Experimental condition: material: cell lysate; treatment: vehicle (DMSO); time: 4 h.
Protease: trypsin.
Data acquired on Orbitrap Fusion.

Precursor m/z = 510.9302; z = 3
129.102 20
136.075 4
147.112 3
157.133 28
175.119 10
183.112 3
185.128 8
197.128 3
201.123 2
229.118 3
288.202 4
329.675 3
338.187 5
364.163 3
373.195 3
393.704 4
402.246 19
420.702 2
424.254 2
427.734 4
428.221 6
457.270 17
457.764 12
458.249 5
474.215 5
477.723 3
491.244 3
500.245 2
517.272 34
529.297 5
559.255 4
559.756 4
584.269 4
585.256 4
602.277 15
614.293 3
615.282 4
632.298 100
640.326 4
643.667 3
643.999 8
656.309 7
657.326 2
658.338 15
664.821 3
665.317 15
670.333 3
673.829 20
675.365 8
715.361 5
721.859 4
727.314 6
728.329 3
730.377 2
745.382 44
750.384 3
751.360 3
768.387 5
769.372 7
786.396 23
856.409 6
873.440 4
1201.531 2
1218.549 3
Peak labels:
- 175.119: y1
- 288.202: y2
- 402.246: y3
- 517.272: y4
- 632.298: y5
- 745.382: y6
- 373.195: y6^2
- 873.440: y7
- 1218.549: y10
- 673.829: y11^2
- 730.377: y12^2
- 185.128: b2
- 529.297: b5
- 658.338: b6
- 329.675: b6^2
- 786.396: b7
- 393.704: b7^2
- 500.245: y4-NH3
- 614.293: y5-H2O
- 856.409: y7-NH3
- 428.221: y7-H2O^2
- 1201.531: y10-NH3
- 664.821: y11-H2O^2
- 665.317: y11-NH3^2
- 721.859: y12-NH3^2
- 640.326: b6-H2O
- 768.387: b7-H2O
- 769.372: b7-NH3
- 157.133: a2
- 201.123: int(LD-CO)
- 229.118: int(LD)
- 474.215: int(KSEE)
Candidate: ALKSEEQLDDNLR
Certainty: confident, 99%
Mods: none; Theoretical neutral mass: 1529.7686 Da; Share of listed intensity explained: 69%; Protein match: Phosphotransferase (ABID13_002155, A0A3E2V3K6); Position in protein: 120-132; Precursor neutral mass: 1529.769 Da; Stretches of unproven order: S4-E5